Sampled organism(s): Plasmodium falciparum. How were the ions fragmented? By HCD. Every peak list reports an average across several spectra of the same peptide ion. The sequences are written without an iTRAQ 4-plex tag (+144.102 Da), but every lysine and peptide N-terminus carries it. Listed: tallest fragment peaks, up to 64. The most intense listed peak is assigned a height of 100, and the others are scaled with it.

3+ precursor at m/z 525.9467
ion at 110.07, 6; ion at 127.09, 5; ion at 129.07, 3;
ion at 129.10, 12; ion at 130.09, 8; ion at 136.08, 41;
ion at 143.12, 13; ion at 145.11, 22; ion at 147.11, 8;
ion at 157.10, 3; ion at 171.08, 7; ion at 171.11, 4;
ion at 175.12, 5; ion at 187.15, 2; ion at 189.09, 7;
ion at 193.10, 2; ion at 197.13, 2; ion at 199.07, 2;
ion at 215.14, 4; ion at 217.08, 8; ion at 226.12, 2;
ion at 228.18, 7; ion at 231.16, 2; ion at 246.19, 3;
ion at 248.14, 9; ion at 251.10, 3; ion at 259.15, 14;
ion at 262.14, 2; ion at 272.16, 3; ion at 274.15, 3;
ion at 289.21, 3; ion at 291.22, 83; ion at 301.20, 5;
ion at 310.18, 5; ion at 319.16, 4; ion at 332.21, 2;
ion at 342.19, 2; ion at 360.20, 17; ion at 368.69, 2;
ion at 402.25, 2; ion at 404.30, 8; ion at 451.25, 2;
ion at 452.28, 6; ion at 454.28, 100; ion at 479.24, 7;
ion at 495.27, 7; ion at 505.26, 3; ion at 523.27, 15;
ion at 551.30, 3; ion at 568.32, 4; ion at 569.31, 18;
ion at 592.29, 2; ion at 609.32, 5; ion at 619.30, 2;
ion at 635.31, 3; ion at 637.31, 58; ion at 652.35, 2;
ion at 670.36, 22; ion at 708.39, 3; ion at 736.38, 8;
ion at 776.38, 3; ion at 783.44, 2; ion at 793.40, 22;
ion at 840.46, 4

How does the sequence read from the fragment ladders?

Since the precursor at m/z 525.9467 has charge 3+, its neutral mass is 1574.818 Da.

We read the y series from the C-terminus, starting from water plus a proton (19.018):
y1 291.22: +272.20 = K(+144.10)
y2 454.28: +163.06 = Y
y3 569.31: +115.03 = D
y4 670.36: +101.05 = T
y5 783.44: +113.08 = L/I
y6 840.46: +57.02 = G
Last y -> MH+ (whole peptide): 735.37 = a gap that this step does not resolve

For the b series, read from the N-terminus and start from a proton (1.007):
b1 259.15: +258.14 = N with the terminal +144.10
b2 360.20: +101.05 = T
b3 523.27: +163.07 = Y
b4 637.31: +114.04 = N
b5 736.38: +99.07 = V
b6 793.40: +57.02 = G

Peptide match NTYNVGITDYK; calc. mass 1574.818 Da. Note that the steps do not separate L from I.

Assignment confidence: very high, 99%
Ion assignments: 129.10 int. VG-CO, 136.08 Y immonium, 143.12 int. GI-CO, 145.11 tag ion, 157.10 int. VG, 171.11 int. GI, 187.15 int. IT-CO, 189.09 int. TD-CO, 197.13 int. IT-H2O, 199.07 int. TD-H2O, 215.14 int. IT, 217.08 int. TD, 231.16 a1, 259.15 b1, 272.16 int. GIT, 291.22 y1, 332.21 a2, 342.19 b2-H2O, 360.20 b2, 454.28 y2, 495.27 a3, 505.26 b3-H2O, 523.27 b3, 551.30 y3-H2O, 569.31 y3, 609.32 a4, 619.30 b4-H2O, 637.31 b4, 652.35 y4-H2O, 670.36 y4, 708.39 a5, 736.38 b5, 776.38 b6-NH3, 783.44 y5, 793.40 b6, 840.46 y6